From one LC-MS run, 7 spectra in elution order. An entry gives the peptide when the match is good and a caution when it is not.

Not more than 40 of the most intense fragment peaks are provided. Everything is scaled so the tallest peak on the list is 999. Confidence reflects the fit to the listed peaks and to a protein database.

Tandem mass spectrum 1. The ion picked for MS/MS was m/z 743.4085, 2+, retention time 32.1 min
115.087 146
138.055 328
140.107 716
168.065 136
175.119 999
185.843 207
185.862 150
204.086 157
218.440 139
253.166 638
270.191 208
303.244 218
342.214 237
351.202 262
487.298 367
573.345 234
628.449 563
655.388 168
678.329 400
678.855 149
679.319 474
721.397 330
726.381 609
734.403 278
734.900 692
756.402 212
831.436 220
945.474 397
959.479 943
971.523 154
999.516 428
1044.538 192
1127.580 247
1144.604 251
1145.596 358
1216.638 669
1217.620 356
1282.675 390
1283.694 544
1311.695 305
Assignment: IRATVNSQEQK(prop)R, probability 90%
What each peak is:
ion	m/z
y(1)	175.119
b(2)-NH3	253.166
b(2)	270.191
y(2)-NH3	342.214
y(3)	487.298
b(6)	655.388
y(5)-H2O	726.381
prec-H2O++	734.403
prec-NH3++	734.900
y(6)	831.436
y(7)	945.474
a(9)	971.523
b(9)	999.516
y(8)	1044.538
b(10)	1127.580
y(9)	1145.596
y(10)	1216.638
b(11)	1311.695

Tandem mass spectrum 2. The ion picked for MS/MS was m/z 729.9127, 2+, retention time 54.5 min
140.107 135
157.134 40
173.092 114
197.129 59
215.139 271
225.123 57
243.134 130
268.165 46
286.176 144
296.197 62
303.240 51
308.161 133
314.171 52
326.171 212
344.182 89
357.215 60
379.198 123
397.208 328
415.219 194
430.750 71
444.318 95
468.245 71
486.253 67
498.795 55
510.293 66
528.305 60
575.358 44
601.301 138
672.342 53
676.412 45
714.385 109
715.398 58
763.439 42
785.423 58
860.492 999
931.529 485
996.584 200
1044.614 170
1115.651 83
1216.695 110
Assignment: EITALAPSTMK(prop)IK, probability 80% / EITALAPSTMKIK(prop), probability 10%
What each peak is (top candidate):
ion	m/z
internal TA	173.092
a(2)	215.139
b(2)-H2O	225.123
b(2)	243.134
internal ITA-H2O	268.165
internal ITA	286.176
b(3)-H2O	326.171
b(3)	344.182
internal TALA	357.215
b(4)-H2O	397.208
b(4)	415.219
y(7)++	430.750
y(3)	444.318
b(5)-H2O	510.293
b(5)	528.305
y(4)	575.358
internal PSTMK(prop)	601.301
y(5)	676.412
internal PSTMK(prop)I	714.385
y(6)	763.439
y(7)	860.492
y(8)	931.529
y(9)	1044.614
y(10)	1115.651
y(11)	1216.695

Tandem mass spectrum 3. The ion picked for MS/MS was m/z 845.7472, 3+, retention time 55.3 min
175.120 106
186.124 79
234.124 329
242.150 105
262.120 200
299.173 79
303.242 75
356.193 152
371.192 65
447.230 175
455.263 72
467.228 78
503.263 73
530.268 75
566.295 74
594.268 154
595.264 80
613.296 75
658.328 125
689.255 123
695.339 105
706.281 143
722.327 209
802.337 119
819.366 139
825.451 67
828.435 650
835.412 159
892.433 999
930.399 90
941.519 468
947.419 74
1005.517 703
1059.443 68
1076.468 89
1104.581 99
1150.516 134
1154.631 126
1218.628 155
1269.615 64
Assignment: NFSDNQLQEGK(prop)NVIGLQM(ox)GTNR, probability 90%
What each peak is:
ion	m/z
y(1)	175.120
a(2)	234.124
internal QL	242.150
b(2)	262.120
internal K(prop)N	299.173
internal NQL	356.193
internal LQE	371.192
y(4)	447.230
internal GK(prop)NV	455.263
y(9)++	503.263
y(5)-CH4SO	530.268
y(5)	594.268
y(6)-CH4SO	658.328
b(6)-NH3	689.255
b(6)	706.281
y(6)	722.327
b(7)-NH3	802.337
b(7)	819.366
y(8)-CH4SO	828.435
y(7)	835.412
y(8)	892.433
b(8)-NH3	930.399
y(9)-CH4SO	941.519
b(8)	947.419
y(9)	1005.517
b(9)-NH3	1059.443
b(9)	1076.468
y(10)	1104.581
y(11)-CH4SO	1154.631
y(11)	1218.628

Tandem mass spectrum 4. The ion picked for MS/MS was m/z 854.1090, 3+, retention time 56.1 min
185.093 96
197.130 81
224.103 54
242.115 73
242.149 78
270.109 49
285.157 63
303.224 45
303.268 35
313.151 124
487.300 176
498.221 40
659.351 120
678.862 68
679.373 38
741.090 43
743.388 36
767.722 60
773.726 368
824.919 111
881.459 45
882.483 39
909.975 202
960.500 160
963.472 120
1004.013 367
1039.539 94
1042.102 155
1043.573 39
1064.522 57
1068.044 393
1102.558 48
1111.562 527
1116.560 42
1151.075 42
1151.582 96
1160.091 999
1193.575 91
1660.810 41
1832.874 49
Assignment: AAVPSGASTGIYEALELRDGDK(prop)QR, probability 90%
What each peak is:
ion	m/z
internal PS	185.093
internal VP	197.130
internal PSG-H2O	224.103
internal PSG	242.115
b(3)	242.149
internal PSGA	313.151
y(3)	487.300
y(5)	659.351
y(11)++	678.862
y(12)++	743.388
y(21)+++	773.726
y(13)++	824.919
y(14)++	881.459
y(15)++	909.975
y(16)++	960.500
y(17)++	1004.013
y(18)++	1039.539
y(8)	1043.573
y(19)++	1068.044
y(20)-H2O++	1102.558
y(20)++	1111.562
y(21)-H2O++	1151.075
y(21)-NH3++	1151.582
y(21)++	1160.091

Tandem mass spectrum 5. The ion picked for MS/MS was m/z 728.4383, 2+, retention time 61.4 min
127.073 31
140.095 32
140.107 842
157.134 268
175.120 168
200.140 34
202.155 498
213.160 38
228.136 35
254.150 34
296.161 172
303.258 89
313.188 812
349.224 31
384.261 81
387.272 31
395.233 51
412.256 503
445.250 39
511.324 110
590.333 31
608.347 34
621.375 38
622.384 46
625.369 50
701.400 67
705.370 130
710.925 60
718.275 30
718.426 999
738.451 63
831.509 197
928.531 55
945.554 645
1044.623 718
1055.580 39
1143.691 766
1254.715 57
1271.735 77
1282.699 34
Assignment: K(prop)QVVNIPSFIVR, probability 90%
What each peak is:
ion	m/z
a(1)	157.134
y(1)	175.120
internal QV-CO	200.140
internal IV	213.160
internal QV	228.136
b(2)-NH3	296.161
b(2)	313.188
a(3)	384.261
y(3)	387.272
b(3)-NH3	395.233
b(3)	412.256
b(4)	511.324
b(5)-NH3	608.347
y(5)	621.375
b(5)	625.369
y(6)-NH3	701.400
y(6)	718.426
b(6)	738.451
y(7)	831.509
y(8)-NH3	928.531
y(8)	945.554
y(9)	1044.623
y(10)	1143.691
y(11)-NH3	1254.715

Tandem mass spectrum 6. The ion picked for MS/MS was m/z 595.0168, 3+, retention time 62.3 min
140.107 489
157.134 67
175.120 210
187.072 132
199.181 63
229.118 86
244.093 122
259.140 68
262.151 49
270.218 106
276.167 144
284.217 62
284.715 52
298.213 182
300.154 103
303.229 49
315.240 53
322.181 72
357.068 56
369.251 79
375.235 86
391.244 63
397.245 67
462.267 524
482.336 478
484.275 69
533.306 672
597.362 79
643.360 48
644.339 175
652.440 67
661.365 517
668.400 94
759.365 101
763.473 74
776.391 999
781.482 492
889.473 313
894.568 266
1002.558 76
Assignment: LK(prop)K(prop)IGELLDQASVTR, probability 90%
What each peak is:
ion	m/z
y(1)	175.120
internal GE	187.072
internal LD	229.118
internal DQ	244.093
y(2)-NH3	259.140
a(2)	270.218
y(2)	276.167
b(2)	298.213
internal IGE	300.154
y(6)-H2O++	322.181
internal K(prop)K(prop)	369.251
y(3)	375.235
b(6)++	391.244
y(4)	462.267
b(3)	482.336
internal K(prop)IGE	484.275
y(5)	533.306
y(6)-H2O	643.360
y(6)-NH3	644.339
b(5)	652.440
y(6)	661.365
y(7)-NH3	759.365
b(6)-H2O	763.473
y(7)	776.391
b(6)	781.482
y(8)	889.473
b(7)	894.568
y(9)	1002.558

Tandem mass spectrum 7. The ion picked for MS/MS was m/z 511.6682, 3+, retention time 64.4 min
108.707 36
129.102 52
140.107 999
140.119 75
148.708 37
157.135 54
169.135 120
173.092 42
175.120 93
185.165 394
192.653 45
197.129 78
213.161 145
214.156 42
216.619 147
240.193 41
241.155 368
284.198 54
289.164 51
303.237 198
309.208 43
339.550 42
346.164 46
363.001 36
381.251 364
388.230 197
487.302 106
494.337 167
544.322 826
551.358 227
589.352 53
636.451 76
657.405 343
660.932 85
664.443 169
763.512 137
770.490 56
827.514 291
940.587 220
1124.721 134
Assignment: VIPVK(prop)LGIIGVVNR, probability 90%
What each peak is:
ion	m/z
internal PV-CO	169.135
y(1)	175.120
a(2)	185.165
internal PV	197.129
b(2)	213.161
internal VK(prop)	284.198
y(2)	289.164
internal PVK(prop)	381.251
y(3)	388.230
y(4)	487.302
internal IPVK(prop)	494.337
y(5)	544.322
internal PVK(prop)LG	551.358
y(6)	657.405
y(12)++	660.932
internal PVK(prop)LGI	664.443
b(7)	763.512
y(7)	770.490
y(8)	827.514
y(10)	1124.721

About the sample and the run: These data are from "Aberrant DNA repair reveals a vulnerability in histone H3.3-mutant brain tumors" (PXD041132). The sample is from Homo sapiens. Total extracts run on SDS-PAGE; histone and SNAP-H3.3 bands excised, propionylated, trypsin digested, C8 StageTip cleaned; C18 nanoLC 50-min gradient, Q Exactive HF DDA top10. Conditions of this sample: strain: U2OS; material: cells (histone gel bands from total extract). Digestion was done with trypsin. Peptides were fragmented with HCD and the spectra were recorded on Q Exactive HF.